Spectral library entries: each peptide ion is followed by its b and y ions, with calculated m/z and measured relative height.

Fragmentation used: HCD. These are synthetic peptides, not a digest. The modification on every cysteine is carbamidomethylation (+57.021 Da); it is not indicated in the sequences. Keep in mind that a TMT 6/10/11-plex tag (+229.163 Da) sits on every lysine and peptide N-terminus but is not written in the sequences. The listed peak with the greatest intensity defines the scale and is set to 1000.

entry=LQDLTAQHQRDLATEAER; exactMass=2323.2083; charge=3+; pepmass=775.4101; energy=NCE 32
|peak|Peak m/z|Abundance|assignment|
|---|---|---|---|
|1|175.12|1000|y1|
|2|304.16|40|y2|
|3|343.25|413|b1|
|4|375.20|440|y3|
|5|471.31|147|b2|
|6|504.24|53|y4|
|7|530.77|40|y9++|
|8|568.82|53|b8++|
|9|586.34|800|b3|
|10|594.80|53|y10++|
|11|605.29|40|y5|
|12|632.85|67|b9++|
|13|663.33|80|y11++|
|14|676.33|120|y6|
|15|699.42|147|b4|
|16|710.90|120|b10++|
|17|762.88|67|y13++|
|18|768.41|333|b11++|
|19|789.41|373|y7|
|20|800.47|107|b5|
|21|813.40|93|y14++|
|22|824.95|80|b12++|
|23|860.47|147|b13++|
|24|869.95|747|y15++|
|25|904.44|213|y8|
|26|910.99|80|b14++|
|27|927.46|107|y16++|
|28|975.52|333|b15++|
|29|991.49|307|y17++|
|30|999.57|267|b7|
|31|1011.03|120|b16++|
|32|1075.56|440|b17++|
|33|1136.63|40|b8|

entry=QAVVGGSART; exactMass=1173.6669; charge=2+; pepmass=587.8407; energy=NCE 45
|peak|Peak m/z|Abundance|assignment|
|---|---|---|---|
|1|120.07|50|y1|
|2|276.17|70|y2|
|3|347.20|60|y3|
|4|358.23|880|b1|
|5|429.27|940|b2|
|6|434.24|30|y4|
|7|491.26|40|y5|
|8|528.33|1000|b3|
|9|548.28|160|y6|
|10|627.40|310|b4|
|11|647.35|150|y7|
|12|684.42|150|b5|
|13|741.45|200|b6|
|14|746.42|110|y8|
|15|817.45|200|y9|
|16|828.48|160|b7|

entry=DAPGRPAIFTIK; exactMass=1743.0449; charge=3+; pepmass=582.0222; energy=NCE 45
|peak|Peak m/z|Abundance|assignment|
|---|---|---|---|
|1|345.20|850|b1|
|2|363.71|220|b5++|
|3|376.28|1000|y1|
|4|412.23|30|b6++|
|5|416.23|750|b2|
|6|447.75|70|b7++|
|7|489.36|330|y2|
|8|504.30|80|b8++|
|9|513.29|50|b3|
|10|570.31|210|b4|
|11|577.83|70|b9++|
|12|590.41|410|y3|
|13|628.35|100|b10++|
|14|664.92|60|y10++|
|15|700.43|370|y11++|
|16|726.41|40|b5|
|17|737.48|360|y4|
|18|850.56|90|y5|
|19|921.60|50|y6|
|20|1018.65|110|y7|

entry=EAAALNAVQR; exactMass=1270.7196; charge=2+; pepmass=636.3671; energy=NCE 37
|peak|Peak m/z|Abundance|assignment|
|---|---|---|---|
|1|175.12|600|y1|
|2|303.18|100|y2|
|3|359.21|520|b1|
|4|402.25|150|y3|
|5|430.25|290|b2|
|6|473.28|170|y4|
|7|501.29|450|b3|
|8|572.32|1000|b4|
|9|587.33|100|y5|
|10|685.41|680|b5|
|11|700.41|130|y6|
|12|771.45|320|y7|
|13|799.45|670|b6|
|14|842.48|370|y8|
|15|870.49|750|b7|
|16|913.52|630|y9|
|17|969.56|250|b8|
|18|1097.62|180|b9|

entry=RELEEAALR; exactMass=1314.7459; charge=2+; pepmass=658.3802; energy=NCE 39
|peak|Peak m/z|Abundance|assignment|
|---|---|---|---|
|1|175.12|1000|y1|
|2|288.20|60|y2|
|3|359.24|120|y3|
|4|379.22|50|b4++|
|5|386.27|130|b1|
|6|430.28|280|y4|
|7|443.75|160|b5++|
|8|479.26|190|b6++|
|9|514.78|310|b7++|
|10|559.32|140|y5|
|11|571.32|140|b8++|
|12|688.36|40|y6|
|13|757.44|90|b4|
|14|801.45|80|y7|
|15|886.48|110|b5|
|16|930.49|150|y8|
|17|1028.56|120|b7|
|18|1141.64|140|b8|

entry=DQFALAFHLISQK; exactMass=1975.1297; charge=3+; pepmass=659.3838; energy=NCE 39
|peak|Peak m/z|Abundance|assignment|
|---|---|---|---|
|1|345.20|110|b1|
|2|376.28|450|y1|
|3|473.26|110|b2|
|4|477.80|90|y6++|
|5|504.33|260|y2|
|6|551.33|10|y7++|
|7|580.31|390|b8++|
|8|591.37|1000|y3|
|9|620.32|170|b3|
|10|636.85|100|b9++|
|11|691.36|430|b4|
|12|704.45|770|y4|
|13|804.45|340|b5|
|14|817.53|360|y5|
|15|875.48|630|b6|
|16|954.59|70|y6|
|17|1022.55|460|b7|
|18|1101.66|20|y7|
|19|1159.61|10|b8|

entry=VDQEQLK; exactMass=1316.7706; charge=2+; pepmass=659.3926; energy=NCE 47
|peak|Peak m/z|Abundance|assignment|
|---|---|---|---|
|1|329.24|300|b1|
|2|376.28|630|y1|
|3|444.27|1000|b2|
|4|489.36|250|y2|
|5|572.32|240|b3|
|6|617.42|100|y3|
|7|701.37|280|b4|
|8|746.46|80|y4|
|9|829.43|230|b5|
|10|874.52|120|y5|
|11|942.51|50|b6|
|12|989.55|60|y6|

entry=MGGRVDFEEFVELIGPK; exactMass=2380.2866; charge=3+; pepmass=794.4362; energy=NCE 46
|peak|Peak m/z|Abundance|assignment|
|---|---|---|---|
|1|237.17|60|y2++|
|2|316.18|130|b4++|
|3|361.21|160|b1|
|4|376.28|860|y1|
|5|418.23|70|b2|
|6|423.23|680|b6++|
|7|473.33|650|y2|
|8|475.25|80|b3|
|9|496.76|80|b7++|
|10|530.35|1000|y3|
|11|561.28|350|b8++|
|12|625.81|670|b9++|
|13|631.35|90|b4|
|14|643.43|260|y4|
|15|699.34|380|b10++|
|16|748.87|170|b11++|
|17|813.40|130|b12++|
|18|845.45|210|b6|
|19|1121.56|90|b8|
|20|1250.60|190|b9|
|21|1397.67|60|b10|

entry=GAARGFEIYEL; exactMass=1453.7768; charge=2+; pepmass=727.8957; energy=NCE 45
|peak|Peak m/z|Abundance|assignment|
|---|---|---|---|
|1|132.10|160|y1|
|2|261.14|10|y2|
|3|287.19|120|b1|
|4|321.70|80|b5++|
|5|358.23|260|b2|
|6|395.23|80|b6++|
|7|429.27|290|b3|
|8|459.75|1000|b7++|
|9|516.30|120|b8++|
|10|585.37|50|b4|
|11|597.83|70|b9++|
|12|642.39|20|b5|
|13|662.35|50|b10++|
|14|789.46|50|b6|
|15|918.50|380|b7|
|16|1026.53|10|y8|
|17|1031.58|40|b8|
|18|1097.56|20|y9|

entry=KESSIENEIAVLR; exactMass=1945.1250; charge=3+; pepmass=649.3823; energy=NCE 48
|peak|Peak m/z|Abundance|assignment|
|---|---|---|---|
|1|175.12|1000|y1|
|2|288.20|160|y2|
|3|294.22|100|b1++|
|4|358.74|250|b2++|
|5|387.27|100|y3|
|6|402.26|240|b3++|
|7|445.77|510|b4++|
|8|458.31|230|y4|
|9|502.31|250|b5++|
|10|566.83|500|b6++|
|11|571.39|240|y5|
|12|587.43|80|b1|
|13|615.84|60|y11++|
|14|623.86|520|b7++|
|15|680.36|60|y12++|
|16|688.38|260|b8++|
|17|700.44|60|y6|
|18|744.92|10|b9++|
|19|780.44|20|b10++|
|20|803.50|30|b3|
|21|814.48|110|y7|
|22|890.53|70|b4|
|23|943.52|50|y8|
|24|1003.62|30|b5|
|25|1056.60|20|y9|
|26|1132.66|20|b6|
|27|1143.64|20|y10|
|28|1230.67|40|y11|
|29|1246.70|20|b7|
|30|1359.71|20|y12|

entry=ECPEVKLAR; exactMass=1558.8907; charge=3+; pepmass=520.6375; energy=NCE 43
|peak|Peak m/z|Abundance|assignment|
|---|---|---|---|
|1|175.12|1000|y1|
|2|246.16|120|y2|
|3|358.75|30|y4++|
|4|359.21|360|b1|
|5|408.29|260|y5++|
|6|472.81|20|y6++|
|7|519.24|720|b2|
|8|601.35|830|y8++|
|9|616.30|20|b3|
|10|657.88|160|b7++|
|11|693.40|170|b8++|
|12|716.50|30|y4|
|13|745.34|280|b4|
|14|815.57|30|y5|
|15|844.41|90|b5|
|16|944.61|20|y6|
|17|1041.66|120|y7|
|18|1201.67|20|b6|